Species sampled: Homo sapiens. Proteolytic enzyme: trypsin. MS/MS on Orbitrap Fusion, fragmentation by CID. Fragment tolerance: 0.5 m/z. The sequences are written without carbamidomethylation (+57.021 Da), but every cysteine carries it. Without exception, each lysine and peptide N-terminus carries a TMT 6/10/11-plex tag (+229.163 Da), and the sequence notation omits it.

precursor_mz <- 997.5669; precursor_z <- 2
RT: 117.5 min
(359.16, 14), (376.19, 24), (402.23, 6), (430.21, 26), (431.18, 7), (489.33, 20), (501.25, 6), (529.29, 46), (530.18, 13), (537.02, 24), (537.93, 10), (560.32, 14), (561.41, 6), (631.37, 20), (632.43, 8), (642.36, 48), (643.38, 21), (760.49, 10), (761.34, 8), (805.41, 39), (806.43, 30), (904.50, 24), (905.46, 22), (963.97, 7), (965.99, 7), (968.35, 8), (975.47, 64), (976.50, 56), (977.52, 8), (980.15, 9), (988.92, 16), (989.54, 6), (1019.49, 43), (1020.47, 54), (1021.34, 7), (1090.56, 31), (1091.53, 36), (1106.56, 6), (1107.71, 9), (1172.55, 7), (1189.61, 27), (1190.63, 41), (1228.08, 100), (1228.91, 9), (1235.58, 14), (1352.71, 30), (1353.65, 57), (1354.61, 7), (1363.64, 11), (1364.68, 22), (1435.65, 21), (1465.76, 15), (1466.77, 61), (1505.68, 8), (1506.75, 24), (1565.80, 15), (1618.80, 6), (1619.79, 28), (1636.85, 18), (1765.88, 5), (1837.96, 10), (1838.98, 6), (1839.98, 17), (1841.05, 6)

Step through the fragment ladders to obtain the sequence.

The precursor ion at m/z 997.5669 carries charge 2+, so its neutral mass is 1993.119 Da.

From a start of water plus a proton (19.018), the y ions read from the C-terminal end:
y1 376.19: +357.17 = K(+229.16)
y2 489.33: +113.14 = L/I
y3 560.32: +70.99 = A
y4 631.37: +71.05 = A
y5 760.49: +129.12 = E
y7 975.47: +214.98 = tentatively N + T, or Q + S, order unknown
y8 1090.56: +115.09 = D
y9 1189.61: +99.05 = V
y10 1352.71: +163.10 = Y
y11 1465.76: +113.05 = L/I
What is left from the last y ion to MH+: 528.37 = tentatively L/I + W, after taking off the terminal +229.16, order unknown

Start at 1.007 (a proton) and follow the b series from the N-terminus:
b1 359.16: +358.15 = E with the terminal +229.16
b2 430.21: +71.05 = A
b3 529.29: +99.08 = V
b4 642.36: +113.07 = L/I
b5 805.41: +163.05 = Y
b6 904.50: +99.09 = V
b7 1019.49: +114.99 = D
b8 1106.56: +87.07 = S
b10 1363.64: +257.08 = tentatively A + W, or C(+57.02) + P, or E + Q, or R + T, order unknown
b12 1505.68: +142.04 = a gap consistent with A + A
b13 1618.80: +113.12 = L/I
From the final b ion to the full peptide (MH+, water subtracted): 357.32 = K(+229.16)

Across the two ladders, b 1106.56 to the complement of y 760.49: 128.08 = Q

EAVLYVDSQEAALK, calculated mass 1993.114 Da, is the peptide that was matched. The masses do not tell L from I, so that choice is not read from the ladders.

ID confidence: 99%
Explained peaks: 359.16: b1, 376.19: y1, 402.23: a2, 430.21: b2, 431.18: b2 13C, 489.33: y2, 501.25: a3, 529.29: b3, 530.18: b3 13C, 560.32: y3, 561.41: y3 13C, 631.37: y4, 632.43: y4 13C, 642.36: b4, 643.38: b4 13C, 760.49: y5, 805.41: b5, 904.50: b6, 975.47: y7, 989.54: precursor-NH3 2+, 1019.49: b7, 1090.56: y8, 1106.56: b8, 1172.55: y9-NH3, 1189.61: y9, 1352.71: y10, 1363.64: b10, 1465.76: y11, 1505.68: b12, 1618.80: b13